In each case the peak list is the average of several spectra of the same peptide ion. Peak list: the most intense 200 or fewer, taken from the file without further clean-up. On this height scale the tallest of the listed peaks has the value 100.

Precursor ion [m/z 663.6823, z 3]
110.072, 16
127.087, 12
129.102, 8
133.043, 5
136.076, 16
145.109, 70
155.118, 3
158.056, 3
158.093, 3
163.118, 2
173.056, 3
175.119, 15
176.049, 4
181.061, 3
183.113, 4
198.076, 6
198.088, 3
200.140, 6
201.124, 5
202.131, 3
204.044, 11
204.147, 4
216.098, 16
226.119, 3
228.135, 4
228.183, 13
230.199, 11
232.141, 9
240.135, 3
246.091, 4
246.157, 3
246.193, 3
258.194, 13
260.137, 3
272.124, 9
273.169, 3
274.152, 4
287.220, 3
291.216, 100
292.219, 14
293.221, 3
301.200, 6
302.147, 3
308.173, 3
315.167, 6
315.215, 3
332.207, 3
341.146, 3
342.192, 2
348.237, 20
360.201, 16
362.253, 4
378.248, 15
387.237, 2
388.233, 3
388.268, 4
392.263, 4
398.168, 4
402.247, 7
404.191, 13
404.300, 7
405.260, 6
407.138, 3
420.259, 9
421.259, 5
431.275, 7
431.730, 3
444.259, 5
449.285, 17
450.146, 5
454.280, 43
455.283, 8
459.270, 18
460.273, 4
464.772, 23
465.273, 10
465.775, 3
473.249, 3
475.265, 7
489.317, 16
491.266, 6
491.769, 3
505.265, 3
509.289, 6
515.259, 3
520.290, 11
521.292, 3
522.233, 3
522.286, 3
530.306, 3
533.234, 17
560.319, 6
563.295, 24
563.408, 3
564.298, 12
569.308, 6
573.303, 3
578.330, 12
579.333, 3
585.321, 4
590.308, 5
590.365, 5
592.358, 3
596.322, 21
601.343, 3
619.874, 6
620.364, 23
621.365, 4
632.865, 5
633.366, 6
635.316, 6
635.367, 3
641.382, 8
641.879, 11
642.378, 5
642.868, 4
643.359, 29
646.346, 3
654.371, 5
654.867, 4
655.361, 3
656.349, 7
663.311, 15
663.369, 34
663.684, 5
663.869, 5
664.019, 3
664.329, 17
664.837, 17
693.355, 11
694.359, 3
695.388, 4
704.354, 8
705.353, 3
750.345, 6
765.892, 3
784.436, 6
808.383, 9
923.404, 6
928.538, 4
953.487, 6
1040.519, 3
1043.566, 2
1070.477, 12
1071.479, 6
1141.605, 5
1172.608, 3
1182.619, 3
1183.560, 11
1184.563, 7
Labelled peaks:
* 291.216 = y1
* 454.280 = y2
* 569.308 = y3
* 928.538 = y5
* 464.772 = y5(2+)
* 1043.566 = y6
* 522.286 = y6(2+)
* 1172.608 = y7
* 765.892 = y10(2+)
* 232.141 = b1
* 360.201 = b2
* 459.270 = b3
* 590.308 = b4
* 704.354 = b5
* 342.192 = b2-H2O
* 204.147 = a1
* 332.207 = a2
* 431.275 = a3
* 663.684 = prec(3+)
* 475.265 = internal DSK(+144.10)
* 136.076 = Y immonium
* 145.109 = intact tag
* 292.219 = y1 13C
* 293.221 = y1 13C2
* 455.283 = y2 13C
* 460.273 = b3 13C
* 465.273 = y5(2+) 13C
* 465.775 = y5(2+) 13C2
* 664.019 = prec(3+) 13C
* 705.353 = b5 13C
Possible sequences:
1) (+144.10)-SQVMNIEDSK(+144.10)DYK(+144.10) [0.99]
Chemical formula: C77[13C]9H141N20[15N]3O28S | Stretches of unproven order: S9-K10

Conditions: Organism of origin: Plasmodium falciparum. MS2 fragmentation method: HCD.